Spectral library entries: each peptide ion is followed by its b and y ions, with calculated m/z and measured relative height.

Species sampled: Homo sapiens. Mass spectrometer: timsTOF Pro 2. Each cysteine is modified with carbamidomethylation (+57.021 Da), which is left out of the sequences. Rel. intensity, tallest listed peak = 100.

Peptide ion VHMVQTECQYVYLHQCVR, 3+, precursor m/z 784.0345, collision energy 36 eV
237.135: 88 = b2
350.171: 36 = y5^2
368.175: 77 = b3
406.713: 31 = y6^2
434.218: 13 = y3
467.243: 52 = b4
488.245: 85 = y7^2
537.779: 100 = y8^2
557.244: 29 = b9^2
562.277: 42 = y4
595.302: 12 = b5
619.311: 82 = y9^2
638.776: 43 = b10^2
683.340: 12 = y10^2
696.350: 30 = b6
699.336: 49 = y5
763.356: 54 = y11^2
812.420: 63 = y6
825.392: 51 = b7
826.384: 52 = b13^2
894.913: 50 = b14^2
942.430: 52 = y14^2
975.483: 29 = y7
985.423: 12 = b8
991.964: 25 = y15^2
1057.484: 32 = y16^2
1074.551: 37 = y8
1113.482: 30 = b9
1237.615: 12 = y9
1276.545: 15 = b10
1375.613: 64 = b11
1525.704: 45 = y11

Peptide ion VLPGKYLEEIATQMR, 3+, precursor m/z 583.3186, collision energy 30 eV
306.159: 62 = y2
310.213: 10 = b3
434.218: 26 = y3
535.266: 94 = y4
606.303: 100 = y5
691.361: 58 = y11^2
719.387: 46 = y6
719.872: 40 = y12^2
768.398: 76 = y13^2
848.429: 25 = y7
977.472: 26 = y8
1090.556: 45 = y9
1253.620: 24 = y10
1535.789: 25 = y13

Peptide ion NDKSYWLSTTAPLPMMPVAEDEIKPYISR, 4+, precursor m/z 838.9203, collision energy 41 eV
318.179: 95 = y5^2
358.172: 19 = b3
375.235: 17 = y3
397.677: 48 = b6^2
454.219: 47 = b7^2
497.735: 20 = b8^2
538.298: 20 = y4
560.803: 36 = y9^2
608.267: 31 = b5
634.301: 35 = b11^2
635.351: 100 = y5
660.843: 11 = y11^2
710.378: 11 = y12^2
739.370: 39 = b13^2
758.904: 86 = y13^2
763.446: 23 = y6
794.347: 16 = b6
824.424: 89 = y14^2
876.530: 10 = y7
889.944: 46 = y15^2
907.431: 17 = b7
938.471: 67 = y16^2
994.463: 17 = b8
1005.573: 35 = y8
1043.539: 73 = y18^2
1095.510: 8 = b9
1120.600: 28 = y9
1196.558: 35 = b10
1249.642: 17 = y10
1267.595: 8 = b11
1295.614: 9 = b23^2
1320.679: 10 = y11
1419.748: 18 = y12
1477.732: 65 = b13
1516.801: 23 = y13

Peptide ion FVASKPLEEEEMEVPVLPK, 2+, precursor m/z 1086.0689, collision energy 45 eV
318.181: 48 = b3
405.213: 52 = b4
456.318: 19 = y4
533.308: 93 = b5
553.371: 70 = y5
630.361: 65 = b6
1001.530: 70 = b9
1041.565: 50 = y9
1259.615: 20 = b11
1519.698: 39 = b13
1638.829: 100 = y14

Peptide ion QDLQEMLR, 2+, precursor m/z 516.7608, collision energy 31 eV
244.093: 29 = b2
288.203: 39 = y2
357.177: 31 = b3
419.243: 69 = y3
548.286: 100 = y4
904.456: 27 = y7

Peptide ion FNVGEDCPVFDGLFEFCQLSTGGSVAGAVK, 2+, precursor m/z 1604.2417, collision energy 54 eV
445.277: 50 = y5
631.377: 26 = y7
745.420: 100 = y9
933.500: 52 = y11
1018.430: 22 = b9
1174.643: 22 = y13

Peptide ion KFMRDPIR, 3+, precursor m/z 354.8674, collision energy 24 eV
328.696: 65 = y5^2
385.256: 67 = y3
394.216: 73 = y6^2
467.750: 100 = y7^2
500.283: 63 = y4
787.424: 47 = y6

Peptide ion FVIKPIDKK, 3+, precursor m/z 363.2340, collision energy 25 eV
275.208: 86 = y2
300.689: 99 = y5^2
390.235: 58 = y3
503.319: 49 = y4
600.372: 100 = y5
728.466: 26 = y6

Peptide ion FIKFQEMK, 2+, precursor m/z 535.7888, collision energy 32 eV
278.153: 61 = y2
407.196: 76 = y3
535.254: 13 = y4
664.382: 34 = b5
682.323: 73 = y5
810.418: 100 = y6
923.502: 46 = y7

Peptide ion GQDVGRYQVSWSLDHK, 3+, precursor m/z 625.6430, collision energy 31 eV
284.172: 56 = y2
301.114: 100 = b3
388.688: 12 = b7^2
393.201: 74 = y6^2
400.183: 35 = b4
502.251: 33 = b9^2
512.283: 65 = y4
599.315: 44 = y5
613.305: 23 = b6
738.373: 39 = y12^2
738.865: 66 = b13^2
776.369: 38 = b7
785.394: 23 = y6
787.907: 89 = y13^2
845.421: 82 = y14^2
872.426: 38 = y7
904.427: 81 = b8
1003.496: 30 = b9

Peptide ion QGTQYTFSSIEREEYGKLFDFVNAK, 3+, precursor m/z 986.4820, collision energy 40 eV
287.135: 82 = b3
332.193: 30 = y3
415.194: 100 = b4
431.261: 35 = y4
541.306: 70 = y9^2
569.816: 44 = y10^2
578.257: 14 = b5
578.330: 18 = y5
651.348: 58 = y11^2
679.305: 57 = b6
693.357: 51 = y6
715.869: 34 = y12^2
826.373: 16 = b7
858.441: 79 = y14^2
922.963: 31 = y15^2
953.509: 58 = y8
1002.969: 58 = b17^2
1133.045: 27 = b19^2
1138.625: 32 = y10
1140.071: 70 = y19^2
1190.558: 79 = b20^2
1190.595: 74 = y20^2
1242.564: 30 = b11
1264.092: 31 = b21^2
1272.126: 34 = y21^2
1301.689: 14 = y11
1336.156: 13 = y22^2
1370.648: 49 = b23^2
1386.679: 47 = y23^2
1406.167: 14 = b24^2

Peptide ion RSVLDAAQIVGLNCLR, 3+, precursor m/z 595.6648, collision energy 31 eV
288.203: 63 = y2
321.682: 46 = b6^2
338.184: 49 = y5^2
357.201: 44 = b7^2
448.234: 50 = y3
555.817: 10 = b11^2
562.277: 48 = y4
571.320: 76 = b5
642.357: 90 = b6
675.361: 22 = y5
713.394: 65 = b7
732.382: 78 = y6
831.451: 59 = y7
841.453: 100 = b8
944.535: 25 = y8
954.537: 62 = b9
1053.605: 12 = b10
1110.627: 25 = b11